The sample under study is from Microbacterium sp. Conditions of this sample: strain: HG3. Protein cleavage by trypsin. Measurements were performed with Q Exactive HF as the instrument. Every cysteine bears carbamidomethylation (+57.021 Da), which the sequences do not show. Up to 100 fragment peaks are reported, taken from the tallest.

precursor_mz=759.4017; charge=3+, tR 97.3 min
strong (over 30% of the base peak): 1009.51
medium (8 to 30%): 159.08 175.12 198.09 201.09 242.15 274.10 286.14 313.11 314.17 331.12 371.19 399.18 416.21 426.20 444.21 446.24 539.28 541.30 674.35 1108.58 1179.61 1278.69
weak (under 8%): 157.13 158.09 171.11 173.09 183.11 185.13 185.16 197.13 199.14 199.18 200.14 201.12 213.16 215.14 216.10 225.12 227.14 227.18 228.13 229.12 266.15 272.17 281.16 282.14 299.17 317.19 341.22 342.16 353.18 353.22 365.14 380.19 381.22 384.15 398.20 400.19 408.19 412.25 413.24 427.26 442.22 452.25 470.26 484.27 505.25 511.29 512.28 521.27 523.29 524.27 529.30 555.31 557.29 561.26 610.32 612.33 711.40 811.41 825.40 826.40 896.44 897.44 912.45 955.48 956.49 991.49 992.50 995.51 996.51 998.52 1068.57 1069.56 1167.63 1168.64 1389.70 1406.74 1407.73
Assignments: 157.13 LA-CO internal; 158.09 y1-NH3; 159.08 b2; 171.11 VA internal; 173.09 AE-CO internal; 175.12 y1; 185.13 LA internal; 197.13 VP internal; 198.09 b3-H2O; 199.18 LL-CO internal; 200.14 QV-CO internal; 201.09 AE internal; 201.12 DL-CO internal; 216.10 b3; 227.18 LL internal; 228.13 QV internal; 229.12 DL internal; 242.15 LQ internal; 274.10 TGD internal; 286.14 GDL internal; 299.17 QVA internal; 313.11 b4-H2O; 314.17 LAE internal; 317.19 y3; 331.12 b4; 341.22 LQV internal; 371.19 ELQ internal; 412.25 LQVA internal; 413.24 DLLA internal; 416.21 a5; 426.20 b5-H2O; 427.26 LLAE internal; 444.21 b5; 446.24 y4; 470.26 ELQV internal; 505.25 y9²⁺; 529.30 a6; 539.28 b6-H2O; 557.29 b6; 561.26 y5; 610.32 b7-H2O; 674.35 y6; 811.41 y7; 912.45 y8; 991.49 y9-H2O; 998.52 b10; 1009.51 y9; 1108.58 y10; 1179.61 y11; 1278.69 y12; 1389.70 y13-NH3; 1406.74 y13
Best match: GTGDLLAELQVAVPTHLDEAAR (confidence 99%)
Calculated mass: 2275.1808 Da; Precursor error: +1.1 ppm; Intensity explained: 73%; Cleavages seen: 17 of 21; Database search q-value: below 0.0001; Stretches of unproven order: G1-T2, A7-L9